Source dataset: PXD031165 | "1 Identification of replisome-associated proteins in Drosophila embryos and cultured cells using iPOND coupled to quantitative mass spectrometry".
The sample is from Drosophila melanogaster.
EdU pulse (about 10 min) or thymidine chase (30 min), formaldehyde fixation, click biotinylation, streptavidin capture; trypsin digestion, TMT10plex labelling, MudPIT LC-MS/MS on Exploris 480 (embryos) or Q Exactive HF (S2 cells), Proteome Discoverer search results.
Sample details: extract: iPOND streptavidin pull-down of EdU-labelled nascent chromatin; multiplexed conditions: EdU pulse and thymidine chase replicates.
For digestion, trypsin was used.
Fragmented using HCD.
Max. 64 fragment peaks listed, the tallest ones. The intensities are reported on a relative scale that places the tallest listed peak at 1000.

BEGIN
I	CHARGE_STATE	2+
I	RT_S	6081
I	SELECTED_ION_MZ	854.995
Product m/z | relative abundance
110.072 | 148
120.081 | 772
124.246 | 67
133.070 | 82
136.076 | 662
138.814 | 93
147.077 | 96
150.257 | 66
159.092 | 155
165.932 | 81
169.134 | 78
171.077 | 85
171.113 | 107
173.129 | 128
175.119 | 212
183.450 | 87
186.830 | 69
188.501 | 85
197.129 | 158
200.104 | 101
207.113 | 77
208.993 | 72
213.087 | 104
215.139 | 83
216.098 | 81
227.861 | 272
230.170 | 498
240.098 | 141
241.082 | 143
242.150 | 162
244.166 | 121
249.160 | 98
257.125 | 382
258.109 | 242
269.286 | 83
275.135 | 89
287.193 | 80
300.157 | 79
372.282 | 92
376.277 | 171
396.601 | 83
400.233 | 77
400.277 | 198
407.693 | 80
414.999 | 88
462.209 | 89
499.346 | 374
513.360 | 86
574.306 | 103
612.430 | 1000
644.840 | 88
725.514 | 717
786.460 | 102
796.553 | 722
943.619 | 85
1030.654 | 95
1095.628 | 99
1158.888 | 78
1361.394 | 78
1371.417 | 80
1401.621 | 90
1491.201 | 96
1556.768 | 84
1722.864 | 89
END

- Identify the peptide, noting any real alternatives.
  1) (tmt)-GLVLIAFSQYLQQ (confidence 99%)

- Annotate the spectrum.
  147.077 is y1, 275.135 is y2, 287.193 is b1, 400.277 is b2, 499.346 is b3, 612.430 is b4, 725.514 is b5, 796.553 is b6, 943.619 is b7, 1030.654 is b8, 257.125 is y2-H2O, 258.109 is y2-NH3, 372.282 is a2, 216.098 is int. SQ, 242.150 is int. LQ, 120.081 is immonium F, 136.076 is immonium Y, 230.170 is whole tag

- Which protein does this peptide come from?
  Albumin (ALB, P02769, Bos taurus), residues 45 to 57.